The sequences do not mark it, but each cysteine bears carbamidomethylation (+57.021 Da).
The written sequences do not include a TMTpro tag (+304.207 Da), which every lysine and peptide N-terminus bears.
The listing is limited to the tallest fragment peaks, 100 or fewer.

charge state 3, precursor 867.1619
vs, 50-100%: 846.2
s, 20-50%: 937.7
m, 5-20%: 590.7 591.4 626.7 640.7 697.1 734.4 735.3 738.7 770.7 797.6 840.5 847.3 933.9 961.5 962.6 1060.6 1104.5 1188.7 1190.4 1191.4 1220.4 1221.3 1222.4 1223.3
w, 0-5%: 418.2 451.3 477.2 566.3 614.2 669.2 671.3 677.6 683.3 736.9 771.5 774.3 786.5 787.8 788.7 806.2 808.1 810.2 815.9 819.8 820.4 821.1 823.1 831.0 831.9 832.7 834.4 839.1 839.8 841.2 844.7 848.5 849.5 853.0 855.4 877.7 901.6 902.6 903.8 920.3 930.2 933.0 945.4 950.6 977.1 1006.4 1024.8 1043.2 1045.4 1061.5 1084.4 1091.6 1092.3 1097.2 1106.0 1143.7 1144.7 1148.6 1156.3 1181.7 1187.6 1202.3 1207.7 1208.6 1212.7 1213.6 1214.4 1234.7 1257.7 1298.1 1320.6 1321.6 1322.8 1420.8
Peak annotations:
477.2 → y5+
734.4 → y8+ +GSL
961.5 → y10+ +NI
1060.6 → y11+ +V
1207.7 → y12+ +M(ox)
831.9 → y16++
937.7 → b3+ +LSK
640.7 → b6++ +NEV
697.1 → b7++ +L
770.7 → b8++ +M(ox)
735.3 → y8+ M+1
1061.5 → y11+ M+1
1208.6 → y12+ M+1
Assignment: LSKNEVLM(ox)VNIGSLSTGGR (confident)
Modified residues: oxidation on M8; Molecular formula: C99[13C]14H197N27[15N]4O35S; Explained intensity: 19%; Bonds covered: 7 of 18; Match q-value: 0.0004; Neutral mass: 2598.464 Da; Order not fixed by the main ion series: L1-K3, N4-V6, N10-I11, G12-L14, S15-R19

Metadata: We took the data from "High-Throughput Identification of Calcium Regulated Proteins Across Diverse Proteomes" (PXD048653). The specimen is from Homo sapiens. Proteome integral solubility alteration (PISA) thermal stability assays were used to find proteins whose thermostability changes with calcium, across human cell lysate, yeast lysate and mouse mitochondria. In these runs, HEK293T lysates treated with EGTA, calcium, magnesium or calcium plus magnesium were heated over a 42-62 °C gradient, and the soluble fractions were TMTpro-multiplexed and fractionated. Conditions of this sample: strain: HEK293T; material: cell lysate, soluble fraction after heating; treatment: thermal gradient 42-62 °C (PISA); fraction: 3. Proteins were cut into peptides with trypsin. Note that the data were acquired on Orbitrap Eclipse with CID fragmentation. Low-resolution MS/MS; allow 0.5 m/z on fragment masses.